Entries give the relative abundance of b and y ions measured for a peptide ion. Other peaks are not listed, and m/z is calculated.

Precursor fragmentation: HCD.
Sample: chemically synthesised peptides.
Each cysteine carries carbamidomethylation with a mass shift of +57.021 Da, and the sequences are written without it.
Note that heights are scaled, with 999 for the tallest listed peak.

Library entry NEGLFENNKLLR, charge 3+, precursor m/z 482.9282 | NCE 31
(175.1190;160) y1
(244.0928;240) b2
(265.1947;10) y4(2+)
(288.2030;160) y2
(301.1143;80) b3
(322.2161;30) y5(2+)
(379.2376;140) y6(2+)
(401.2871;280) y3
(443.7589;360) y7(2+)
(517.2931;999) y8(2+)
(529.3820;110) y4
(573.8351;170) y9(2+)
(602.3458;649) y10(2+)
(643.4250;100) y5
(666.8671;80) y11(2+)
(757.4679;220) y6
(886.5105;200) y7
(1033.5789;150) y8

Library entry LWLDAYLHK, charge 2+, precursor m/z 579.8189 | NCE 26
(147.1128;90) y1
(284.1717;90) y2
(300.1707;549) b2
(397.2558;50) y3
(523.2769;250) y8(2+)
(560.3191;50) y4
(631.3562;120) y5
(746.3832;340) y6
(859.4672;999) y7
(1045.5465;120) y8

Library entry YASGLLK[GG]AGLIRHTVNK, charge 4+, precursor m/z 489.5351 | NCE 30
(131.0815;80) y2(2+)
(147.1128;250) y1
(235.1077;350) b2
(261.1557;509) y2
(322.1397;20) b3
(360.2242;80) y3
(379.1612;50) b4
(434.2616;50) y7(2+)
(450.9370;40) y11(3+)
(461.2718;70) y4
(488.6317;140) y12(3+)
(490.8036;90) y8(2+)
(492.2453;90) b5
(519.3143;430) y9(2+)
(526.3264;80) y13(3+)
(545.3336;20) y14(3+)
(554.8329;999) y10(2+)
(574.3442;90) y15(3+)
(598.3307;60) y5
(605.3293;70) b6
(675.9019;659) y11(2+)
(732.4439;559) y12(2+)
(754.4318;90) y6
(788.9859;130) y13(2+)
(817.4966;140) y14(2+)
(861.0127;40) y15(2+)
(867.5159;70) y7

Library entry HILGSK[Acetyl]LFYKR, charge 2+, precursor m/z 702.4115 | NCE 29
(175.1190;70) y1
(251.1503;490) b2
(303.2139;10) y2
(364.2343;80) b3
(466.2773;30) y3
(577.3400;60) y9(2+)
(613.3456;30) y4
(633.8821;110) y10(2+)
(726.4297;40) y5
(791.4774;10) b7
(896.5353;40) y6
(938.5458;20) b8
(983.5673;30) y7
(1040.5887;270) y8
(1101.6091;10) b9
(1153.6729;999) y9
(1229.7041;30) b10
(1266.7568;130) y10

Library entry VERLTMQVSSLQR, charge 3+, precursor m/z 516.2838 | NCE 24
(175.1190;30) y1
(229.1183;20) b2
(252.1505;10) y4(2+)
(295.6665;80) y5(2+)
(300.1792;20) b5(2+)
(303.1775;70) y2
(345.2007;40) y6(2+)
(365.6995;40) b6(2+)
(385.2194;20) b3
(409.2299;30) y7(2+)
(416.2616;110) y3
(429.7287;360) b7(2+)
(474.7502;10) y8(2+)
(479.2629;130) b8(2+)
(498.3035;20) b4
(503.2936;300) y4
(522.7789;50) b9(2+)
(590.3256;999) y5
(599.3511;140) b5
(659.8666;50) y11(2+)
(689.3940;420) y6
(724.3879;50) y12(2+)
(730.3916;220) b6
(817.4526;80) y7
(858.4502;390) b7
(957.5186;70) b8

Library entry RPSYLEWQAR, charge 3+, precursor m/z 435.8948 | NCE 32
(175.1190;300) y1
(246.1561;280) y2
(254.1611;100) b2
(280.6506;40) y4(2+)
(341.1932;170) b3
(374.2146;440) y3
(504.2565;999) b4
(560.2939;889) y4
(617.3406;529) b5
(689.3365;490) y5
(746.3832;390) b6
(802.4206;50) y6
(932.4625;10) b7

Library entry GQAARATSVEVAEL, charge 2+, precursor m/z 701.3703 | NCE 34
(132.1019;70) y1
(186.0873;90) b2
(257.1244;40) b3
(261.1445;70) y2
(332.1816;50) y3
(372.1934;20) b8(2+)
(421.7276;40) b9(2+)
(484.2627;40) b5
(486.2489;200) b10(2+)
(535.7831;40) b11(2+)
(555.2997;20) b6
(571.3016;10) b12(2+)
(656.3475;50) b7
(743.3795;100) b8
(842.4479;190) b9
(971.4905;999) b10
(1070.5588;200) b11
(1141.5961;210) b12
(1216.6532;10) y12
(1270.6385;40) b13

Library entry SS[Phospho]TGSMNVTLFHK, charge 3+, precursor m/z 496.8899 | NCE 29
(147.1128;110) y1
(255.0377;30) b2
(272.6657;20) y4(2+)
(284.1717;240) y2
(323.1896;110) y5(2+)
(372.7238;50) y6(2+)
(429.7452;20) y7(2+)
(431.2401;300) y3
(495.2655;30) y8(2+)
(538.7815;60) y9(2+)
(544.3242;360) y4
(567.2922;150) y10(2+)
(617.8161;40) y11(2+)
(645.3719;999) y5
(744.4403;200) y6
(858.4832;170) y7
(989.5237;30) y8
(1076.5558;20) y9

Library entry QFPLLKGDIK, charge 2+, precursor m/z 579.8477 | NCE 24
(147.1128;120) y1
(260.1969;529) y2
(276.1343;310) b2
(432.2453;50) y4
(442.2842;320) y8(2+)
(515.8184;60) y9(2+)
(560.3402;70) y5
(599.3552;10) b5
(673.4243;60) y6
(883.5612;999) y8
(899.4985;210) b8
(1012.5826;40) b9

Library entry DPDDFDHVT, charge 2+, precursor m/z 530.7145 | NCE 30
(110.0706;589) imm H
(120.0655;589) y1
(213.0870;609) b2
(219.1339;220) y2
(328.1139;440) b3
(356.1928;220) y3
(421.6512;839) b7(2+)
(443.1409;220) b4
(471.2198;280) y4
(473.2010;999) y8(2+)
(590.2093;110) b5
(618.2882;300) y5
(705.2362;180) b6
(733.3151;380) y6
(842.2952;400) b7
(848.3421;659) y7

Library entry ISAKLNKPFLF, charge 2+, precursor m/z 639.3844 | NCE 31
(166.0863;219) y1
(201.1234;593) b2
(279.1703;500) y2
(400.2554;406) b4
(426.7687;94) b8(2+)
(500.3029;219) b9(2+)
(503.8078;437) y8(2+)
(513.3395;343) b5
(523.2915;905) y4
(539.3264;468) y9(2+)
(556.8450;406) b10(2+)
(582.8424;999) y10(2+)
(627.3824;281) b6
(651.3865;187) y5
(755.4774;219) b7
(765.4294;531) y6
(878.5134;780) y7
(999.5986;905) b9
(1006.6084;250) y8
(1077.6455;250) y9
(1164.6776;187) y10

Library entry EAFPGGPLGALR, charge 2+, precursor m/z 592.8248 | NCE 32
(175.1190;40) y1
(201.0870;300) b2
(288.2030;20) y2
(313.7029;30) y6(2+)
(342.2136;20) y7(2+)
(348.1554;30) b3
(359.2401;20) y3
(416.2616;100) y4
(419.2507;929) y9(2+)
(492.7849;120) y10(2+)
(529.3456;30) y5
(626.3984;130) y6
(683.4199;180) y7
(740.4413;430) y8
(837.4941;999) y9
(984.5625;40) y10